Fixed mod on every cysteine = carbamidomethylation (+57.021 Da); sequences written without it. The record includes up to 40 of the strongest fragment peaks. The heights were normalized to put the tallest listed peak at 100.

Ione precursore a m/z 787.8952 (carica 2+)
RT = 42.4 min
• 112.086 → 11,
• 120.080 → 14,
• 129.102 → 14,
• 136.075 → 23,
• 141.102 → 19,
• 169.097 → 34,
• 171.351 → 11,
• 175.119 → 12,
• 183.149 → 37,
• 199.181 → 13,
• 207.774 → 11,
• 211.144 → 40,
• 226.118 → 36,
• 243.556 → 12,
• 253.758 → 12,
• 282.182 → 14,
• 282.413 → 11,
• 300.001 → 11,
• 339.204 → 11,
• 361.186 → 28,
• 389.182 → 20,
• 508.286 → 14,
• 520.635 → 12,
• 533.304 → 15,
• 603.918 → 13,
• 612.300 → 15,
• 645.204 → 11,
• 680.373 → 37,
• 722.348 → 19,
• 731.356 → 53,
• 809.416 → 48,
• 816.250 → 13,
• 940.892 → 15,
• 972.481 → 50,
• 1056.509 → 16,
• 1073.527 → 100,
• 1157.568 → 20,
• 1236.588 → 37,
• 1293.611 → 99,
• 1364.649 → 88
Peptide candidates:
- LPAGYTYEFSGLTR - high, 99%
PTMs: none
Formula: C73H107N17O22
Share of listed intensity explained: 78%
Cleavages seen: 10 of 13
Observed mass: 1573.776 Da
Order not fixed by the main ion series: S10-T13
Fragment matches: 112.086 [Imm-R-NH3]; 120.080 [Imm-F]; 136.075 [Imm-Y]; 141.102 [internal PA-CO]; 169.097 [internal PA]; 175.119 [y1]; 183.149 [a2]; 211.144 [b2]; 226.118 [internal PAG]; 282.182 [b3]; 339.204 [b4]; 389.182 [internal PAGY]; 533.304 [y5]; 680.373 [y6]; 722.348 [y13-H2O++]; 731.356 [y13++]; 809.416 [y7]; 972.481 [y8]; 1056.509 [y9-NH3]; 1073.527 [y9]; 1236.588 [y10]; 1293.611 [y11]; 1364.649 [y12]

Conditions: The specimen is from Prevotella intermedia ATCC 25611 = DSM 20706. Recorded for this sample: strain: ATCC 25611; medium: brain-heart infusion and tryptic soy broth with hemin, vitamin K and cysteine; time: 24 h growth. Cleaved with trypsin. Mass spectrometer: Orbitrap Fusion Lumos.